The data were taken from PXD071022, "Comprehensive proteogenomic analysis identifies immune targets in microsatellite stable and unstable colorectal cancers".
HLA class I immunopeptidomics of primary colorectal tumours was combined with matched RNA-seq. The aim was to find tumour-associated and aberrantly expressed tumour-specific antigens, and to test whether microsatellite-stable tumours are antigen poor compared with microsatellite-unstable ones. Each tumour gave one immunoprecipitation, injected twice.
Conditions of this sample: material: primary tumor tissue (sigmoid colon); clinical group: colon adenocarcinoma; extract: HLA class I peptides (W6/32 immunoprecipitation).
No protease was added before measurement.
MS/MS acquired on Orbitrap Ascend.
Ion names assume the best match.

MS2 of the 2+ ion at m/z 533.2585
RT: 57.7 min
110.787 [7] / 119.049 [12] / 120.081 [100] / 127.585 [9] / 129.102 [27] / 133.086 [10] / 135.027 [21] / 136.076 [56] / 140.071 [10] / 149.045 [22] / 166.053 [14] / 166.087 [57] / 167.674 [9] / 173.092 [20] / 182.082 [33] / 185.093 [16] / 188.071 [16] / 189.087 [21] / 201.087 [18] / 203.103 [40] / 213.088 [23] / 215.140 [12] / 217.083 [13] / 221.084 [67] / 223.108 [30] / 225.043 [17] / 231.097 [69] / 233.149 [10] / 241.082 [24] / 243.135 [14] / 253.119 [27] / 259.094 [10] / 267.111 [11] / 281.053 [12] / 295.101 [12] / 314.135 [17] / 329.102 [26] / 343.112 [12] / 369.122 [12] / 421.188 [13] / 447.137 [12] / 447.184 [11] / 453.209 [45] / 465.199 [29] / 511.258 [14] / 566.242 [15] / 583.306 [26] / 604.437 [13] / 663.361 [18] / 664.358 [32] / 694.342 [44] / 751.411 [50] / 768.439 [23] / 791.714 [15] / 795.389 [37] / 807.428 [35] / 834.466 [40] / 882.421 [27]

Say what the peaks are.
166.087 is y1+ +F | 253.119 is y2+ +S | 465.199 is y4+ +PD | 566.242 is y5+ +T | 694.342 is y6+ +K | 807.428 is y7+ +I | 259.094 is b2+ +EE | 447.184 is y4-H2O+ | 241.082 is b2-H2O+ | 583.306 is b5-H2O+ | 795.389 is b7-H2O+ | 882.421 is b8-H2O+ | 231.097 is a2+ | 314.135 is internal TPD | 120.081 is imm(F)

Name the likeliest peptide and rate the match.
* EEIKTPDSF 99%

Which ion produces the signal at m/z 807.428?
m/z 807.428 is identified as y7+, representing the last 7 residues (IKTPDSF), charge 1+.

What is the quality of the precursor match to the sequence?
The error is -0.1 ppm, given a calculated m/z of 533.2586.